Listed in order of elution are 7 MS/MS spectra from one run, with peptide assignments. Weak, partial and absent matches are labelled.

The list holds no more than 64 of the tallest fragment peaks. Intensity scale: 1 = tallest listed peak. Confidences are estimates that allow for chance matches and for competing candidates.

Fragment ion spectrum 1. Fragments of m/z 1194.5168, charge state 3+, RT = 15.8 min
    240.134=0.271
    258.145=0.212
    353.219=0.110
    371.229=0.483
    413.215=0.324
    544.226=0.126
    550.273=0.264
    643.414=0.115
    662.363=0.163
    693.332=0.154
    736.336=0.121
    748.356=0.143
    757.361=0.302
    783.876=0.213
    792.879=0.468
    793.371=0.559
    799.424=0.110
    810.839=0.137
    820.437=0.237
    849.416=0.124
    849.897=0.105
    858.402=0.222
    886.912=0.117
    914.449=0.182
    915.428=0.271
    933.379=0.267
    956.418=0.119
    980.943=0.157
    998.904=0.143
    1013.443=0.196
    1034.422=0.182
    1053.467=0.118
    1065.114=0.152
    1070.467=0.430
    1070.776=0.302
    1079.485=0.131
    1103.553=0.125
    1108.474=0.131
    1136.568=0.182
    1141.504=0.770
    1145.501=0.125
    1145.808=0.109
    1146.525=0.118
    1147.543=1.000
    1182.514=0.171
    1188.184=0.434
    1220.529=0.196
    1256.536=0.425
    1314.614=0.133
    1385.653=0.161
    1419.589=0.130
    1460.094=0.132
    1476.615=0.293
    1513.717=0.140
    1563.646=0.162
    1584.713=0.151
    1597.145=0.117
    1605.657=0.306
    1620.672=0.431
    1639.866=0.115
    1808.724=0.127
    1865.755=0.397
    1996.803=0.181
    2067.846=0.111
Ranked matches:
1. EKLPGHHDQSGQAQAMGGMGSGYDAGGYGGEHHEK picked at isotope +1	0.99
Modifications: none
Theoretical neutral mass: 3579.5280 Da
Precursor neutral mass: 3580.529 Da (M+1 peak)
Peaks accounted for: 240.13: b2-H2O; 258.15: b2; 353.22: b3-H2O; 371.23: b3; 413.22: y3; 544.23: PGHHD internal; 550.27: y4; 662.36: b6; 693.33: b13^2; 736.34: y6; 748.36: b14-H2O^2; 757.36: b14^2; 783.88: b15-H2O^2; 792.88: b15^2; 799.42: b7; 810.84: y16^2; 858.40: b16^2; 886.91: b17^2; 914.45: b8; 915.43: b18^2; 933.38: y19^2; 956.42: y8; 980.94: b19^2; 998.90: y20^2; 1013.44: y9; 1034.42: y21^2; 1070.47: y10; 1070.78: y32^3; 1108.47: y33^3; 1141.50: y11; 1188.18: p-H2O^3; 1220.53: b24^2; 1256.54: y12; 1314.61: b12; 1385.65: b13; 1419.59: y13; 1460.09: y29^2; 1476.62: y14; 1513.72: b14; 1563.65: y15; 1597.15: y32-NH3^2; 1605.66: y32^2; 1620.67: y16; 1808.72: y18; 1865.76: y19; 1996.80: y20; 2067.85: y21

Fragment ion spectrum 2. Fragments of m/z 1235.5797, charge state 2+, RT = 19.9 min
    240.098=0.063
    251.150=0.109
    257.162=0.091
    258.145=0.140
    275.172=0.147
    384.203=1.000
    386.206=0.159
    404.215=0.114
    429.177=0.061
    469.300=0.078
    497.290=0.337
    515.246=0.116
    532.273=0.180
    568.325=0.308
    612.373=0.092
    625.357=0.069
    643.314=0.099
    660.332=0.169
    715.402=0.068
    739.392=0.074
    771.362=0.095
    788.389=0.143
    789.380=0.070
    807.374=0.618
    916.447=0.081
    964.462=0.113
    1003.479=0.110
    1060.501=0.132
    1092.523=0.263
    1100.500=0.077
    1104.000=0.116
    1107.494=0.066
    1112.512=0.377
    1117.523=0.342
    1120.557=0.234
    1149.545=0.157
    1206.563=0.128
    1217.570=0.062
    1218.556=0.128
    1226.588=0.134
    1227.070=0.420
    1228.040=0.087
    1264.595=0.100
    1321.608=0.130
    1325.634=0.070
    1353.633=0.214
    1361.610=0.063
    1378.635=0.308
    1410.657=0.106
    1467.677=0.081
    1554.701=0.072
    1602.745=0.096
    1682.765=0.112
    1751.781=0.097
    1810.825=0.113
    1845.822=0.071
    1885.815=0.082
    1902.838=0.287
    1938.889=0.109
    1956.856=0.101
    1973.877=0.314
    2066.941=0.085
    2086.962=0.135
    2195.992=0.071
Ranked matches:
1. VFHLAGNN[Ammonia-loss]QQGGFGGSQQQQEQK	0.45
2. VFHLAGNNQ[Ammonia-loss]QGGFGGSQQQQEQK	0.20
3. VFHLAGNNQQ[Ammonia-loss]GGFGGSQQQQEQK	0.05
Too few site-determining ions to place the modification firmly.
Precursor neutral mass: 2469.145 Da
Peaks accounted for (best match): 251.15: HL internal; 257.16: y2-H2O; 258.15: y2-NH3; 275.17: y2; 384.20: b3; 386.21: y3-H2O; 404.22: y3; 497.29: b4; 515.25: y4-NH3; 532.27: y4; 568.33: b5; 660.33: y5; 739.39: b7; 771.36: y6-NH3; 788.39: y6; 916.45: y7; 964.46: b9; 1003.48: y8; 1060.50: y9; 1092.52: b10; 1100.50: y10-NH3; 1104.00: y21-NH3^2; 1112.51: y21^2; 1117.52: y10; 1149.55: b11; 1206.56: b12; 1227.07: p-NH3^2; 1264.60: y11; 1321.61: y12; 1325.63: a13; 1353.63: b13; 1361.61: y13-NH3; 1378.64: y13; 1410.66: b14; 1467.68: b15; 1554.70: b16; 1682.77: b17; 1810.83: b18; 1845.82: y17; 1885.82: y18-NH3; 1902.84: y18; 1938.89: b19; 1956.86: y19-NH3; 1973.88: y19; 2066.94: b20; 2086.96: y20; 2195.99: b21

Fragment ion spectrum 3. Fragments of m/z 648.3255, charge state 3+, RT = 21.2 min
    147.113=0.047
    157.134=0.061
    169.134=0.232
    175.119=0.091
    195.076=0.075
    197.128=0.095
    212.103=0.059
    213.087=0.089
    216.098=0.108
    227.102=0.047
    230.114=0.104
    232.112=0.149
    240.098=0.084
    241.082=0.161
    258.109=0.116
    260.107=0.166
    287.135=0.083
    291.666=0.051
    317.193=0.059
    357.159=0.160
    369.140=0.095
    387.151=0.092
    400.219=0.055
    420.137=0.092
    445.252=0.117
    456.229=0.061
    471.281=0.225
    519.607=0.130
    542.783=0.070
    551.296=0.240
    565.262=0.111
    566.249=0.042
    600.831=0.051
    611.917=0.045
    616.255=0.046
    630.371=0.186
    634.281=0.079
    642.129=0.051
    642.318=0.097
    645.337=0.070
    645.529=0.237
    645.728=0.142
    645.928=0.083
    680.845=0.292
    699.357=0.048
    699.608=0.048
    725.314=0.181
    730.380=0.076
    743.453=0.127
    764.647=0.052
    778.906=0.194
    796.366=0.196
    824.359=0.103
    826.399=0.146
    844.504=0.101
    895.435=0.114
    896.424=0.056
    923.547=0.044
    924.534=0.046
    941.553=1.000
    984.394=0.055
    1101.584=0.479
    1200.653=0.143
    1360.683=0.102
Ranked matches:
1. QEEPVC[Carbamidomethyl]VC[Carbamidomethyl]PTLK[Carbamidomethyl]QAAR	0.90
Modifications: carbamidomethylation on C6, carbamidomethylation on C8 and carbamidomethylation on K12
Theoretical neutral mass: 1941.9401 Da
Precursor neutral mass: 1941.955 Da
Peaks accounted for: 169.13: PV-CO internal; 175.12: y1; 197.13: PV internal; 227.10: EP internal; 230.11: a2; 232.11: VC[Carbamidomethyl]-CO internal; 240.10: b2-H2O; 241.08: b2-NH3; 258.11: b2; 260.11: VC[Carbamidomethyl] internal; 317.19: y3; 357.16: PVC[Carbamidomethyl] internal; 369.14: b3-H2O; 387.15: b3; 420.14: C[Carbamidomethyl]VC[Carbamidomethyl] internal; 445.25: y4; 456.23: PVC[Carbamidomethyl]V internal; 471.28: y8^2; 519.61: y13^3; 542.78: y9-NH3^2; 551.30: y9^2; 565.26: b5-H2O; 566.25: b5-NH3; 600.83: y10^2; 616.26: PVC[Carbamidomethyl]VC[Carbamidomethyl] internal; 630.37: y5; 642.32: p-H2O^3; 680.85: y11^2; 730.38: y12^2; 743.45: y6; 778.91: y13^2; 824.36: b7-H2O; 844.50: y7; 923.55: y8-H2O; 924.53: y8-NH3; 941.55: y8; 984.39: b8-H2O; 1101.58: y9; 1200.65: y10; 1360.68: y11

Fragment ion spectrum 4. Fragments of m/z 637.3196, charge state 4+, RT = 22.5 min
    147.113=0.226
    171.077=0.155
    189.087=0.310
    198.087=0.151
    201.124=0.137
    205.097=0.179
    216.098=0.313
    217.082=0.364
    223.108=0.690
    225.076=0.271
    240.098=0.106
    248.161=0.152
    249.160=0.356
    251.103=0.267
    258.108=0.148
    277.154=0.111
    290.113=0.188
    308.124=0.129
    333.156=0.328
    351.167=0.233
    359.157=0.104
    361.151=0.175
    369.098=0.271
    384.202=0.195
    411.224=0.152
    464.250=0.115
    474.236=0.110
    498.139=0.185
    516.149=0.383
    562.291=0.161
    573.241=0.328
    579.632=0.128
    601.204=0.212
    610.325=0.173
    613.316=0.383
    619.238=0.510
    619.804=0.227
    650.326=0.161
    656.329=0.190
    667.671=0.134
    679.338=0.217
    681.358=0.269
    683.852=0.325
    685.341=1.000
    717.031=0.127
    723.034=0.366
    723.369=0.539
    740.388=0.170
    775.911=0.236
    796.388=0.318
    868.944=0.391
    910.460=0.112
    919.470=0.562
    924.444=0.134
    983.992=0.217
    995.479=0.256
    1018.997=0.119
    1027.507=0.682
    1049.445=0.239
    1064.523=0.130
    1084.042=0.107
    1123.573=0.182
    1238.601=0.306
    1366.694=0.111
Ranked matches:
1. AGSYLSETGEAIKN[Deamidated]KAQDAAQYTK picked at isotope +1	0.90
Modifications: deamidation on N14
Theoretical neutral mass: 2544.2344 Da
Precursor neutral mass: 2545.249 Da (M+1 peak)
Peaks accounted for: 147.11: y1; 189.09: SE-CO internal; 198.09: b3-H2O; 201.12: LS internal; 216.10: b3; 217.08: SE internal; 223.11: SY-CO internal; 240.10: GEA-H2O internal; 248.16: y2; 249.16: YL-CO internal; 251.10: SY internal; 258.11: GEA internal; 277.15: YL internal; 290.11: GSY-H2O internal; 308.12: GSY internal; 359.16: TGEA internal; 361.15: b4-H2O; 411.22: y3; 474.24: b5-H2O; 562.29: y10^2; 579.63: y16^3; 610.33: y5; 613.32: y17^3; 619.80: y11^2; 656.33: y18^3; 681.36: y6; 683.85: y12^2; 685.34: y19^3; 723.03: y20^3; 723.37: y20^3+i; 740.39: y13^2; 775.91: y14^2; 796.39: y7; 868.94: y16^2; 910.46: y17-H2O^2; 919.47: y17^2; 924.44: y8; 983.99: y18^2; 995.48: y9; 1019.00: y19-NH3^2; 1027.51: y19^2; 1084.04: y20^2; 1123.57: y10; 1238.60: y11; 1366.69: y12

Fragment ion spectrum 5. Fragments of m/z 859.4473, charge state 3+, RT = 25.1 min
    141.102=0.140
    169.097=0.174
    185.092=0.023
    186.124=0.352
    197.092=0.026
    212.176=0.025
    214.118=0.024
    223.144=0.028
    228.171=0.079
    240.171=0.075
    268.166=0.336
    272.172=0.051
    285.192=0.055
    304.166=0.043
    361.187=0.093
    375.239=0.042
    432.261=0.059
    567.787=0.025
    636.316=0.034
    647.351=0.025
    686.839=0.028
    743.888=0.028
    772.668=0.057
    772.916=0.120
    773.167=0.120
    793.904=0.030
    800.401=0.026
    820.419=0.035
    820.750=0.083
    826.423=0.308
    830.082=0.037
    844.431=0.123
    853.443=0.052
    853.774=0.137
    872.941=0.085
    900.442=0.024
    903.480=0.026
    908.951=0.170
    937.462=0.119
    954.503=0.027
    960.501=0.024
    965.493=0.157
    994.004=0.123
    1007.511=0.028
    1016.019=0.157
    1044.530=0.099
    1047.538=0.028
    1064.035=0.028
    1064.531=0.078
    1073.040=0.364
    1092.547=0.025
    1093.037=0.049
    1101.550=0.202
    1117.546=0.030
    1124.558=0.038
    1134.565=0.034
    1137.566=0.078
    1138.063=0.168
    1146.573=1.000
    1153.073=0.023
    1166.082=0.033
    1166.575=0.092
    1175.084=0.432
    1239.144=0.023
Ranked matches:
1. VK[Carbamidomethyl]FNTLETTLTHSSGPASYGRPR	0.65
2. [Carbamidomethyl]-VKFNTLETTLTHSSGPASYGRPR	0.05
Too few site-determining ions to place the modification firmly.
Precursor neutral mass: 2575.320 Da
Peaks accounted for (best match): 141.10: PA-CO internal; 169.10: PA internal; 268.17: b2-NH3; 272.17: y2; 285.19: b2; 432.26: b3; 567.79: y11^2; 636.32: y12^2; 647.35: b5; 686.84: y13^2; 793.90: y15^2; 800.40: b14-NH3^2; 826.42: y22^3; 844.43: y16^2; 853.44: p-H2O^3; 853.77: p-NH3^3; 900.44: y17-NH3^2; 903.48: y8; 908.95: y17^2; 960.50: y9; 965.49: y18^2; 1007.51: y19-NH3^2; 1016.02: y19^2; 1047.54: y10; 1064.04: y20-H2O^2; 1064.53: y20-NH3^2; 1073.04: y20^2; 1117.55: y11-NH3; 1134.57: y11; 1137.57: y21-H2O^2; 1138.06: y21-NH3^2; 1146.57: y21^2; 1153.07: b21^2

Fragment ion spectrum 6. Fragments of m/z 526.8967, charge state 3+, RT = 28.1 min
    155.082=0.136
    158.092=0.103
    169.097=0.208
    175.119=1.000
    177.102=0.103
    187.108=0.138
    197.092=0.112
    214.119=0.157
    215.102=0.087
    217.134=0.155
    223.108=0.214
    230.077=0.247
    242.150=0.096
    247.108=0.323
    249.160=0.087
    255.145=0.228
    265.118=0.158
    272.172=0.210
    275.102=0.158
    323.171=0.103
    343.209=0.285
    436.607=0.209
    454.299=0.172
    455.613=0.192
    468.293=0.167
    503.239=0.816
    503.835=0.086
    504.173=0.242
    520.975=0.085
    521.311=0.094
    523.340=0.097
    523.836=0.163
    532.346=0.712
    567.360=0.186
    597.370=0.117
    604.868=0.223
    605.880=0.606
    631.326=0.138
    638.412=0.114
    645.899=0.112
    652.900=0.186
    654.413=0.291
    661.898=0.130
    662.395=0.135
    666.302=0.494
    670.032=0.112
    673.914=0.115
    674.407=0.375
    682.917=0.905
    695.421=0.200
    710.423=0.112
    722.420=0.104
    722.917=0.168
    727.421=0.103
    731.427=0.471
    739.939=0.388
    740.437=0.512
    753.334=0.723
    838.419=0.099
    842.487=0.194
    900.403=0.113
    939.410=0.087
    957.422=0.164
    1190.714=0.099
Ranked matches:
1. EYGGDVGFSYC[Carbamidomethyl]APR picked at isotope +1	0.99
Modifications: carbamidomethylation on C11
Theoretical neutral mass: 1576.6616 Da
Precursor neutral mass: 1577.668 Da (M+1 peak)
Peaks accounted for: 158.09: y1-NH3; 175.12: y1; 230.08: GGD internal; 255.15: y2-NH3; 265.12: a2; 272.17: y2; 275.10: b2-H2O; 343.21: y3; 503.24: y4; 504.17: b5-H2O; 666.30: y5; 753.33: y6; 900.40: y7; 939.41: y8-H2O; 957.42: y8

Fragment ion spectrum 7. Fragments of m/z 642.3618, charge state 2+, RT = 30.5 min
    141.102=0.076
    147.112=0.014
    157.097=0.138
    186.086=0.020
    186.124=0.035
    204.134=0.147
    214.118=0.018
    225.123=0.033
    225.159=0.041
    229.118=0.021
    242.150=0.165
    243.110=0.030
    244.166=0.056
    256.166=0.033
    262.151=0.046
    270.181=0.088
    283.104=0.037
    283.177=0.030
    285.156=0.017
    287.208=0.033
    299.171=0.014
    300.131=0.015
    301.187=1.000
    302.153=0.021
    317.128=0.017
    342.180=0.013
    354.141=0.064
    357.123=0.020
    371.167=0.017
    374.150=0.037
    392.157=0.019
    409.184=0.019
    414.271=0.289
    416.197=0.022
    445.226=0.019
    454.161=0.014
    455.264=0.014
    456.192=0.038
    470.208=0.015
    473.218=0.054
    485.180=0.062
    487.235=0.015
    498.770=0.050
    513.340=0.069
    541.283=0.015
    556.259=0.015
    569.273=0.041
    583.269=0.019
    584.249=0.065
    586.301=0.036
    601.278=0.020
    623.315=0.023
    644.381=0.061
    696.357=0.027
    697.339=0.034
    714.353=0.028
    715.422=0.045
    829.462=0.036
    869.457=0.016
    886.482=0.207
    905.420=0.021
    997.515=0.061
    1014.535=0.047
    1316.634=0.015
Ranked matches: no peptide assigned
Precursor neutral mass: 1282.709 Da

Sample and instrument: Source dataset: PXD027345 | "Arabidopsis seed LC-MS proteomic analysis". The origin of the sample is Arabidopsis thaliana. Sample conditions: strain: Columbia-0; material: germinating seeds; genotype: wild type; extract: total protein, chloroform/methanol precipitation, tryptic digest. Enzyme used for proteolysis: trypsin. Data were collected with HCD fragmentation on Q Exactive HF.